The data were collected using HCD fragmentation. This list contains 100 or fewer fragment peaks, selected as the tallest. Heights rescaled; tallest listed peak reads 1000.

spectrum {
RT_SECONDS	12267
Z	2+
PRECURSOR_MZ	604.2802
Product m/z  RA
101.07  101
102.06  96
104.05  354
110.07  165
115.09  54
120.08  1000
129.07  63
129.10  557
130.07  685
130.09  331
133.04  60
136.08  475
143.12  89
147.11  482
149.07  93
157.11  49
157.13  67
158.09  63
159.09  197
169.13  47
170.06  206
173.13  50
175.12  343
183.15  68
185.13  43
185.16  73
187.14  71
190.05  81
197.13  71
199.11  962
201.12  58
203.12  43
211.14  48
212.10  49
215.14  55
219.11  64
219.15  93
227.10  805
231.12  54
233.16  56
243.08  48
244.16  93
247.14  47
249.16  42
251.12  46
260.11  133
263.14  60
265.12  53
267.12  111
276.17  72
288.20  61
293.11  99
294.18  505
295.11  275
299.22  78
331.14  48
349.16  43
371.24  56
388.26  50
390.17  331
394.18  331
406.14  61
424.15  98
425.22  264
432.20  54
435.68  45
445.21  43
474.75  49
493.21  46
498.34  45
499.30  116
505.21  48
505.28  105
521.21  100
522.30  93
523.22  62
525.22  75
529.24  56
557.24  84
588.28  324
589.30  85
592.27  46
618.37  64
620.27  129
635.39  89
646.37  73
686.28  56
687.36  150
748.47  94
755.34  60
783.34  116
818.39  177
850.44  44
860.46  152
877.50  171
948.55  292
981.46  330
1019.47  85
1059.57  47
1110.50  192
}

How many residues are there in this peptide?
9 residues in total.

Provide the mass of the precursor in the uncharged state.
Neutral mass = 2 × (m/z − 1.00728) = 1206.546 Da.

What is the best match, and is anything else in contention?
- PEYMVYMFK | 99%

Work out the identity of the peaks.
y1 147.11; y2 294.18; y3 425.22; y4 588.28; y5 687.36; y6 818.39; y7 981.46; y8 1110.50; b2 227.10; b3 390.17; b4 521.21; b5 620.27; b6 783.34; y1-H2O 129.10; y1-NH3 130.09; y2-H2O 276.17; a2 199.11; a4 493.21; a6 755.34; internal MV-CO 203.12; internal MV 231.12; internal VY 263.14; internal EY-CO 265.12; internal YM-CO 267.12; internal EY 293.11; internal YM 295.11; internal YMV 394.18; internal EYM-H2O 406.14; internal EYM 424.15; internal EYMV 523.22; internal MVYM 525.22; internal YMVY 557.24; imm. E 102.06; imm. M 104.05; imm. F 120.08; imm. Y 136.08

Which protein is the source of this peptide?
Glyceraldehyde-3-phosphate dehydrogenase, testis-specific (GAPDHS, O14556), residues 111 to 119.

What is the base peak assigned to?
m/z 120.08 is identified as imm. F, representing the immonium ion of phenylalanine.

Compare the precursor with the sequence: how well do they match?
m/z calculated: 604.2799. Resulting error: +0.4 ppm.

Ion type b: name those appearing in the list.
b2, b3, b4, b5 and b6.